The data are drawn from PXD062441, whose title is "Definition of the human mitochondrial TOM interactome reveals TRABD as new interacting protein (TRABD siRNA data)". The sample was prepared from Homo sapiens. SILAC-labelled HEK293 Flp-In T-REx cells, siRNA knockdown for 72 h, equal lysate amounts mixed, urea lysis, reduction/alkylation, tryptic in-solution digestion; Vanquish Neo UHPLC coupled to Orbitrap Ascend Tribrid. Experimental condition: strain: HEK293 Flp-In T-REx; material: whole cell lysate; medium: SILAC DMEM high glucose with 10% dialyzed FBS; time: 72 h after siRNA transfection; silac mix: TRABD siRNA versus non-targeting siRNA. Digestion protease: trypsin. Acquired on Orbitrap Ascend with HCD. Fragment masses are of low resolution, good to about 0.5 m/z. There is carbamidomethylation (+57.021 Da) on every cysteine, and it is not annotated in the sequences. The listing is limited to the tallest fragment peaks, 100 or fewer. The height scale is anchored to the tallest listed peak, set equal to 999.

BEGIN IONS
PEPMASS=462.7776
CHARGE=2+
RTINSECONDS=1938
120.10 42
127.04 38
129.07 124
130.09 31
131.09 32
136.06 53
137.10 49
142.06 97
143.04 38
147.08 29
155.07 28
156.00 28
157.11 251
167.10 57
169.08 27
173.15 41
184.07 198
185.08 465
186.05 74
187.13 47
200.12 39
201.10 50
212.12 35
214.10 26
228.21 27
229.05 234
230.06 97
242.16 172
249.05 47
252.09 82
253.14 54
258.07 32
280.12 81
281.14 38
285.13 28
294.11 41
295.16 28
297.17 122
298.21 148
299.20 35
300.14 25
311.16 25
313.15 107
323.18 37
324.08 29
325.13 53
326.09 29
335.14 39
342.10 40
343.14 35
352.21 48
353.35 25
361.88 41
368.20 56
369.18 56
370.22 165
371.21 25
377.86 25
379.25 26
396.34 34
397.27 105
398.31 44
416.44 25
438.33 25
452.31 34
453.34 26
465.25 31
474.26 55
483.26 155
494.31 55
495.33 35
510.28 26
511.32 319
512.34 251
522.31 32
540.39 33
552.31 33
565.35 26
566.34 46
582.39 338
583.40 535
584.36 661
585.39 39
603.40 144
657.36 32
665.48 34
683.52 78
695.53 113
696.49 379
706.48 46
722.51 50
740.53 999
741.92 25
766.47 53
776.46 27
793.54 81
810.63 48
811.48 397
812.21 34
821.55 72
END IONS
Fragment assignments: y2 +QR(+10.01) = 313.15 | y3 +G = 370.22 | y4 +L = 483.26 | y5 +T = 584.36 | y7 +GV = 740.53 | y8 +A = 811.48 | b3 +LAG = 242.16 | y3-H2O = 352.21 | y5-H2O = 566.34 | y8-H2O = 793.54 | y8-H2O^2+ = 397.27 | b4-H2O = 323.18 | a2 = 157.11 | y1 or b2 = 185.08 | y3 13C = 371.21 | y5 13C = 585.39
Rank 1: LAGVTLGQR(+10.01) [almost certain, 99%]
Matched intensity: 39%